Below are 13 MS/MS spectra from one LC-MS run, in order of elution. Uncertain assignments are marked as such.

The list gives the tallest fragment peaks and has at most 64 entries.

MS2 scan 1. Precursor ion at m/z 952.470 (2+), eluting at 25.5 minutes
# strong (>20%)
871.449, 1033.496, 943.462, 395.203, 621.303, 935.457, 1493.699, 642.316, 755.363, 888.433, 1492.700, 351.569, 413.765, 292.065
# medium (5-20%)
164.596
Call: SLGHPEPLSN[Deamidated]GRPQGNSR [low, 60%]
Peaks accounted for: 871.449: y8, 1033.496: b10, 943.462: precursor-H2O 2+, 395.203: b4, 621.303: b6, 1493.699: y14-NH3 M+1, 642.316: y12 2+, 755.363: y14 2+, 1492.700: y14-NH3

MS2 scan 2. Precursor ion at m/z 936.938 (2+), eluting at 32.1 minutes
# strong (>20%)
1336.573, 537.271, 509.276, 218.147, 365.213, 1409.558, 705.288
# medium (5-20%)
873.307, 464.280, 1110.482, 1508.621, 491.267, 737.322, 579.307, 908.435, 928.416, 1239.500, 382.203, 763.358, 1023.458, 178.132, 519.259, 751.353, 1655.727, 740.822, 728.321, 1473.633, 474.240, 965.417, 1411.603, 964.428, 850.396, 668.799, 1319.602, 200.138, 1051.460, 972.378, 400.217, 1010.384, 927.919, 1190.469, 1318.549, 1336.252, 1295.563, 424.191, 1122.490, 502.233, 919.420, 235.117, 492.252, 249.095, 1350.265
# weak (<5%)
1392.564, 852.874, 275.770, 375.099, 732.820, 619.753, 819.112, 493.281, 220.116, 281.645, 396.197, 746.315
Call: LGTQHPESNSAGN[Deamidated]DVFAK [moderate, 80%] / LGTQHPESN[Deamidated]SAGNDVFAK [very low, 15%]
These differ only in where the modification sits.
Peaks accounted for for the first candidate: 1336.573: y13, 537.271: b5, 509.276: a5, 218.147: y2, 365.213: y3, 1409.558: b14, 705.288: b14 2+, 464.280: y4, 1110.482: y11, 1508.621: b15, 737.322: y14 2+, 579.307: y5, 928.416: precursor-NH3 2+, 382.203: b4-H2O, 763.358: b7, 1023.458: y10, 519.259: b5-H2O, 751.353: y7, 1655.727: b16, 728.321: y14-H2O 2+, 1473.633: y14, 964.428: b9, 850.396: b8, 668.799: y13 2+, 200.138: y2-H2O, 1051.460: b10, 400.217: b4, 927.919: precursor-H2O 2+, 424.191: internal GTQH, 1122.490: b11, 235.117: internal HP, 1392.564: b14-NH3, 746.315: b15-NH3 2+

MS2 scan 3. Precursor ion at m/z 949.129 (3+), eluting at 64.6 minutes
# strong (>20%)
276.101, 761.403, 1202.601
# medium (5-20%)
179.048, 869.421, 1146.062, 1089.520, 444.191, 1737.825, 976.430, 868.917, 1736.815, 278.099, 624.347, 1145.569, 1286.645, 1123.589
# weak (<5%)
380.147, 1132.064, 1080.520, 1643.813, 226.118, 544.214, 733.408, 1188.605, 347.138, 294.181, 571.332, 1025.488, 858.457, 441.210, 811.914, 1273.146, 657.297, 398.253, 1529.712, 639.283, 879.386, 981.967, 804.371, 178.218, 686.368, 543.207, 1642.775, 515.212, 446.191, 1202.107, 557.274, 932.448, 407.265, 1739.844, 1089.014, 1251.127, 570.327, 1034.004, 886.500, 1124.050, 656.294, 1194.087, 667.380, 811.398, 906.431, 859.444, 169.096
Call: IVEKESVKC[Carbamidomethyl]AQYWPTDDQEMLFK as its M+1 isotope [low, 45%] / QPAGSRASGSLQEKDAAFGGTHEGPGGFK as its M+1 isotope [very low, 10%]
The fragments do not clearly separate these candidates.
Peaks accounted for for the first candidate: 1089.520: b18 2+, 1080.520: b18-H2O 2+, 294.181: y2, 1025.488: b17 2+, 686.368: b6, 407.265: y3, 811.398: b13 2+

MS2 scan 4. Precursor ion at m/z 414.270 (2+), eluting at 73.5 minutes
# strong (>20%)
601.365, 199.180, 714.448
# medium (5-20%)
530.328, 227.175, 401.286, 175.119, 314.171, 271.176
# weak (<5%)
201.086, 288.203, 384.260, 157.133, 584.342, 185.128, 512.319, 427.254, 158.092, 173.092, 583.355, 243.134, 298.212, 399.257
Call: LLAEILR [high, 90%]
Peaks accounted for: 601.365: y5, 199.180: a2, 714.448: y6, 530.328: y4, 227.175: b2, 401.286: y3, 175.119: y1, 314.171: internal LAE, 271.176: y2-NH3, 201.086: internal AE, 288.203: y2, 384.260: y3-NH3, 157.133: internal LA-CO, 584.342: y5-NH3, 185.128: internal LA, 512.319: y4-H2O, 427.254: b4, 158.092: y1-NH3, 173.092: internal AE-CO, 583.355: y5-H2O, 243.134: internal EI, 298.212: b3, 399.257: a4

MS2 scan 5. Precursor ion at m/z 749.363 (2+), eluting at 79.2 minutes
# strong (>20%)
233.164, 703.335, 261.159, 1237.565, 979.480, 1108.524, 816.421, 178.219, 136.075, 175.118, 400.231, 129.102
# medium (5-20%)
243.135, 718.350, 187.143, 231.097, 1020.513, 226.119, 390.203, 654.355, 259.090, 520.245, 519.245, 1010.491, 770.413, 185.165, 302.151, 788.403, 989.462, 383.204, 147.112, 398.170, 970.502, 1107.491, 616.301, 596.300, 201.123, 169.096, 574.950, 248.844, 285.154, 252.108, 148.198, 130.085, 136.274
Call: FLEEYLSS[Formyl]TPQR [low, 60%] / FLEEYLSST[Formyl]PQR [very low, 25%]
These differ only in where the modification sits.
Peaks accounted for for the first candidate: 233.164: a2, 703.335: y6, 261.159: b2, 1237.565: y10, 979.480: y8, 1108.524: y9, 816.421: y7, 136.075: immonium Y, 175.118: y1, 400.231: y3, 243.135: internal LE, 231.097: internal EE-CO, 226.119: internal PQ, 390.203: b3, 259.090: internal EE, 519.245: b4, 383.204: y3-NH3, 616.301: y5, 201.123: internal LS

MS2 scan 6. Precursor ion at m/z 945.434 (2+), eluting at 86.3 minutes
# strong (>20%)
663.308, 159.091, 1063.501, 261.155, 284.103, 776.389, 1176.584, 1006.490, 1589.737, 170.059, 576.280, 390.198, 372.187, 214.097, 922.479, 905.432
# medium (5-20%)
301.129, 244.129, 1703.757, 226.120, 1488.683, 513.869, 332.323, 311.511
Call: WNTD[Dehydrated]NTLGTEISWENK [low, 60%] / WNTDNT[Dehydrated]LGTEISWENK [very low, 25%]
These differ only in where the modification sits.
Peaks accounted for for the first candidate: 663.308: y5, 159.091: immonium W, 1063.501: y9, 261.155: y2, 284.103: b2-NH3, 776.389: y6, 1176.584: y10, 1006.490: y8, 1589.737: y14, 576.280: y4, 390.198: y3, 372.187: y3-H2O, 905.432: y7, 301.129: b2, 244.129: y2-NH3, 1488.683: y13

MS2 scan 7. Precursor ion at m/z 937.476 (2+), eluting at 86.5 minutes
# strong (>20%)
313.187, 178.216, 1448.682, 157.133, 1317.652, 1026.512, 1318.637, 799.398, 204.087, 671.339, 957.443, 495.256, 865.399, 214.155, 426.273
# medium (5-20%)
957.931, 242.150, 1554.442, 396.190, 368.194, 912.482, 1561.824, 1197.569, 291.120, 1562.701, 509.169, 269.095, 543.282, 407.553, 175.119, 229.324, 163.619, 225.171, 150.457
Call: AIQIMYQNLQQD[Dehydrated]GLEK [moderate, 75%] / AIQIMYQNLQQDGLE[Dehydrated]K [very low, 10%]
These differ only in where the modification sits.
Peaks accounted for for the first candidate: 313.187: b3, 1448.682: y12, 157.133: a2, 1317.652: y11, 1026.512: y9, 799.398: y7, 671.339: y6, 214.155: internal IQ-CO, 426.273: b4, 242.150: internal IQ, 396.190: internal QD[Dehydrated]GL, 912.482: y8, 543.282: y5

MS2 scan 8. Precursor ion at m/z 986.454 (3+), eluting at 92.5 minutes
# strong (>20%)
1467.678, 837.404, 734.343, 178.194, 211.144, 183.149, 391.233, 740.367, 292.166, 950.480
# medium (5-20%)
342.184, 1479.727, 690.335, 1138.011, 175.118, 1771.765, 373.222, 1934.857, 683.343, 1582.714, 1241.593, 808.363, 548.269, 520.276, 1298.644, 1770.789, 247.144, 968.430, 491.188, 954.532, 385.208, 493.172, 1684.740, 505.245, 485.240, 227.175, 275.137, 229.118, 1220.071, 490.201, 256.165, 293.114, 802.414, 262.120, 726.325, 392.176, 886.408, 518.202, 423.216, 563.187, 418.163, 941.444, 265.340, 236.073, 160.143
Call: YKVEYPIMYSTDPEN[Ammonia-loss]GHIFNC[Carbamidomethyl]IQR [moderate, 70%]
Peaks accounted for: 1467.678: y12, 837.404: y6, 734.343: y12 2+, 211.144: internal PI, 183.149: internal PI-CO, 391.233: b3, 292.166: b2, 950.480: y7, 342.184: internal PIM, 690.335: y5, 1138.011: y19 2+, 175.118: y1, 373.222: b3-H2O, 683.343: b5, 1582.714: y13, 1241.593: y10, 520.276: b4, 1770.789: y15, 505.245: internal YPIM, 275.137: b2-NH3, 229.118: internal VE, 293.114: internal EY, 262.120: internal FN, 518.202: internal PEN[Ammonia-loss]GH

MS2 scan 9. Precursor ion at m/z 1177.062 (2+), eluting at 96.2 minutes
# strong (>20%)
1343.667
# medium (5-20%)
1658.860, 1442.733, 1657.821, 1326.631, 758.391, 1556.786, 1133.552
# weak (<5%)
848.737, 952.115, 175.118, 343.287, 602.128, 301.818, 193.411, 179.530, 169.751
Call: YAFGQETNVPLNNFSAD[Dehydrated]QVTR [very low, 20%] / YAFGQETNVPLNNFSADQVT[Dehydrated]R [very low, 10%] / YAFGQETNVPLNNFS[Dehydrated]ADQVTR [very low, 10%]
These differ only in where the modification sits.
Peaks accounted for for the first candidate: 1343.667: y12, 1442.733: y13, 1657.821: y15, 1326.631: y12-NH3, 758.391: y7, 1556.786: y14, 1133.552: y10, 175.118: y1

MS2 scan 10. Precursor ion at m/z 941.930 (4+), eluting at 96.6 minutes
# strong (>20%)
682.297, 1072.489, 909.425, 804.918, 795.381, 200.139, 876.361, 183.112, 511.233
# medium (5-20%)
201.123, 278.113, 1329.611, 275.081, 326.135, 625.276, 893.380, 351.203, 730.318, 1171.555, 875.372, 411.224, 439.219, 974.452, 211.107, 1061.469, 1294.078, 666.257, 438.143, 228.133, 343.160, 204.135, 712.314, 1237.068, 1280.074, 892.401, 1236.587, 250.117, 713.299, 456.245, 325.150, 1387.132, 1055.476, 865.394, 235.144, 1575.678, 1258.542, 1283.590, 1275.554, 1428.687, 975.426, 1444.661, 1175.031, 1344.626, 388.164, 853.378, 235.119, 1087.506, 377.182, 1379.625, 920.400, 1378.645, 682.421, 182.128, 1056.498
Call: QVDLC[Carbamidomethyl]NYVSVN[Deamidated]GATAHPHIENDGTVYNIGNC[Carbamidomethyl]FGK [low, 45%] / QVDLC[Carbamidomethyl]NYVSVNGATAHPHIEN[Deamidated]DGTVYNIGNC[Carbamidomethyl]FGK [very low, 25%]
These differ only in where the modification sits.
Peaks accounted for for the first candidate: 682.297: y6, 1072.489: y9, 909.425: y8, 795.381: y7, 200.139: a2, 876.361: b7-NH3, 183.112: internal TV-H2O, 511.233: y4, 201.123: internal TV, 278.113: internal NY, 1329.611: y12, 275.081: internal C[Carbamidomethyl]N, 326.135: b3-NH3, 625.276: y5, 893.380: b7, 351.203: y3, 730.318: b6, 1171.555: y10, 875.372: b7-H2O, 439.219: b4-NH3, 211.107: b2-NH3, 1061.469: b9-H2O, 1294.078: y24 2+, 438.143: internal C[Carbamidomethyl]NY, 228.133: b2, 343.160: b3, 204.135: y2, 712.314: b6-H2O, 892.401: y8-NH3, 250.117: internal NY-CO, 713.299: b6-NH3, 456.245: b4, 325.150: b3-H2O, 1387.132: y26 2+, 865.394: b24 3+, 1275.554: b11-H2O, 975.426: b8-NH3, 1444.661: y13, 388.164: internal LC[Carbamidomethyl]N, 235.119: internal HP, 377.182: internal NYV

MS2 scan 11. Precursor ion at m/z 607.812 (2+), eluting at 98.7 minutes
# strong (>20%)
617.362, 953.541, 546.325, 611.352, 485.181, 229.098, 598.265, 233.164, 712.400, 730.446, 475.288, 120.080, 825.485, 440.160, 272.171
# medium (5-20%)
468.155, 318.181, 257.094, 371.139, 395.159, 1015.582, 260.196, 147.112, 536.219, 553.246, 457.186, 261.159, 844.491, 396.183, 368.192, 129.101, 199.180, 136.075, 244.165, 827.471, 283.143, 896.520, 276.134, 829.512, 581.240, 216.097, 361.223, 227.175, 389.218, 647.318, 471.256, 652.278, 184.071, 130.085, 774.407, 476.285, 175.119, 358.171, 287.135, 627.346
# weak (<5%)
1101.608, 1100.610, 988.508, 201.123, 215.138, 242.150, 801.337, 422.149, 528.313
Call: C[Carbamidomethyl]LN[Ammonia-loss]NLAASQLK [moderate, 65%]
Peaks accounted for: 617.362: y6, 546.325: y5, 485.181: b4, 598.265: b5, 730.446: y7, 475.288: y4, 468.155: b4-NH3, 371.139: b3, 260.196: y2, 147.112: y1, 457.186: a4, 844.491: y8, 129.101: y1-H2O, 581.240: b5-NH3, 216.097: internal SQ, 471.256: y9 2+, 652.278: b6-NH3, 130.085: y1-NH3, 358.171: internal AASQ, 287.135: internal ASQ, 242.150: internal QL, 528.313: y5-H2O

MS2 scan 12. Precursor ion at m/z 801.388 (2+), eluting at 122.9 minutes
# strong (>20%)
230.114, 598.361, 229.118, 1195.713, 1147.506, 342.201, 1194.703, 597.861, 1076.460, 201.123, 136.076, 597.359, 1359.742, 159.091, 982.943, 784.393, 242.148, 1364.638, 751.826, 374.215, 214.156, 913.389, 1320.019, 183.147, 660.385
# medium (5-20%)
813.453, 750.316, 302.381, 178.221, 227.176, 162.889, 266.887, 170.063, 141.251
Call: DLLIAYYD[Dehydrated]VDYEK [low, 45%] / DLLIAYYDVD[Dehydrated]YEK [low, 40%] / DLLIAYYDVDYE[Dehydrated]K [very low, 5%]
These differ only in where the modification sits.
Peaks accounted for for the first candidate: 229.118: b2, 1147.506: y9, 342.201: b3, 1076.460: y8, 201.123: a2, 136.076: immonium Y, 913.389: y7, 750.316: y6

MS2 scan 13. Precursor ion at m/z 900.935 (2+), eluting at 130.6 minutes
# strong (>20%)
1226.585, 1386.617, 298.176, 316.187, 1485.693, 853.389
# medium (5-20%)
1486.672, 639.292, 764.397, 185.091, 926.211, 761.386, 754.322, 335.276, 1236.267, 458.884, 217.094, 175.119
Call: TTLVC[Carbamidomethyl]PYLVDT[Formyl]GMFR [high, 85%]
Peaks accounted for: 1226.585: y10, 1386.617: y11, 298.176: b3-H2O, 316.187: b3, 1485.693: y12, 853.389: y7, 639.292: y5, 185.091: b2-H2O, 754.322: y6, 175.119: y1

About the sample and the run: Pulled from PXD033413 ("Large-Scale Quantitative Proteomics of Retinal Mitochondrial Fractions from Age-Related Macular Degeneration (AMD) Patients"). The material is from Homo sapiens. Proteins were digested with trypsin. Run on Orbitrap Fusion Lumos.